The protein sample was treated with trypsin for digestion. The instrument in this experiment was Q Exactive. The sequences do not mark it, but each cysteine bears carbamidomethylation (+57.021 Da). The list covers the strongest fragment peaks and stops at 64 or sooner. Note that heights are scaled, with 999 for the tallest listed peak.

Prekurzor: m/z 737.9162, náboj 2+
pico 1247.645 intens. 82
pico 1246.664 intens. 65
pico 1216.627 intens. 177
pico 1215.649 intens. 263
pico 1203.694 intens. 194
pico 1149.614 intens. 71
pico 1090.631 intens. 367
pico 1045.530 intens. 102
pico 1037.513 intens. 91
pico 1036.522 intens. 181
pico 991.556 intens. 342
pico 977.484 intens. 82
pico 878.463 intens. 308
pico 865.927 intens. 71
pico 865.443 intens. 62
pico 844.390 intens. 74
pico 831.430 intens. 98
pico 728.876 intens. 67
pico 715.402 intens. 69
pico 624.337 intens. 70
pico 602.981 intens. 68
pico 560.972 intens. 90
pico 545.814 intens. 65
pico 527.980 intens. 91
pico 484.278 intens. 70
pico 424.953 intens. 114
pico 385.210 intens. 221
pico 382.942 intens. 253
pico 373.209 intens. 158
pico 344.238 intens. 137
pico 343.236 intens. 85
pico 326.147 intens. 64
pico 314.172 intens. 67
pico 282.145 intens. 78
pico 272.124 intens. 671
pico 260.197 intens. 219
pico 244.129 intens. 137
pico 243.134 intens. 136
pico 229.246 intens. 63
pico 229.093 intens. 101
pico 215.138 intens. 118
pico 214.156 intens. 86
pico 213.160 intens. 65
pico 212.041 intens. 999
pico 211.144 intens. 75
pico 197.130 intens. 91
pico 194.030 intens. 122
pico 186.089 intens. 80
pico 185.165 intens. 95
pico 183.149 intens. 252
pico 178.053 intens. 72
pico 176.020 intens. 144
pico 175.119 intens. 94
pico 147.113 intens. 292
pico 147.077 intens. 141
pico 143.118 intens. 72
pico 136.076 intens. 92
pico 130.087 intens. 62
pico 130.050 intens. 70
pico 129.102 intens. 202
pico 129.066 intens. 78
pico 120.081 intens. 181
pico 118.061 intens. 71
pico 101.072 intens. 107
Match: DGVIVLYRPSDLK
Confidence: almost certain, 99%
Calculated mass: 1473.8191 Da
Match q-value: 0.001
Measured neutral mass: 1473.818 Da
Stretches of unproven order: D1-V3, R8-D11
Fragment matches: y1 147.113 | y2 260.197 | y6 715.402 | y7 878.463 | y8 991.556 | y9 1090.631 | y9++ 545.814 | y10 1203.694 | b3 272.124 | b4 385.210 | b5 484.278 | b11 1215.649 | y1-H2O 129.102 | y1-NH3 130.087 | a3 244.129 | immonium Y 136.076